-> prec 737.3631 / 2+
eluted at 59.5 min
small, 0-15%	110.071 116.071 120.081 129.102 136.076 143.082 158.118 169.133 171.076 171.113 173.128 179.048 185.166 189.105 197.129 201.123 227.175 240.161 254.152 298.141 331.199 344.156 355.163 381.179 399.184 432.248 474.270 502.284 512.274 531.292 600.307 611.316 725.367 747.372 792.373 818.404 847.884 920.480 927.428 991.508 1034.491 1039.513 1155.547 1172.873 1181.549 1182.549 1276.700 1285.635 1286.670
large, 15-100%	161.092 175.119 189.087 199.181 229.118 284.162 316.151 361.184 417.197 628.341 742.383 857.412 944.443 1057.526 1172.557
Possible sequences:
- TSLDLSDNPGLGER (0.99)
Mods: none; Organism: Homo sapiens; Observed mass: 1472.712 Da; Stretches of unproven order: T1-S2, G12-E13
Fragment ions: 175.119 = y1; 361.184 = y3; 474.270 = y4; 531.292 = y5; 628.341 = y6; 742.383 = y7; 857.412 = y8; 944.443 = y9; 1057.526 = y10; 1172.557 = y11; 1285.635 = y12; 189.087 = b2; 417.197 = b4; 344.156 = y3-NH3; 611.316 = y6-NH3; 1039.513 = y10-H2O; 171.076 = b2-H2O; 284.162 = b3-H2O; 399.184 = b4-H2O; 512.274 = b5-H2O; 161.092 = a2; 171.113 = int GL; 173.128 = int SL-CO; 201.123 = int SL; 229.118 = int LD; 298.141 = int SLD-H2O; 316.151 = int SLD

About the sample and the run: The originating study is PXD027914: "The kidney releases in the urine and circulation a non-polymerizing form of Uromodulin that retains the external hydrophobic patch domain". organism=Homo sapiens. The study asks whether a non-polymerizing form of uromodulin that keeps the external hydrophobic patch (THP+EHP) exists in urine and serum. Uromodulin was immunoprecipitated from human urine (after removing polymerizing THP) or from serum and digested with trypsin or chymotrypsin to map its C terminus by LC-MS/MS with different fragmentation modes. The sample: material: urine; method: Orbitrap Exploris 480, FAIMS 3 compensation voltages, 180 min gradient. Protein cleavage by trypsin. Fragmentation: HCD.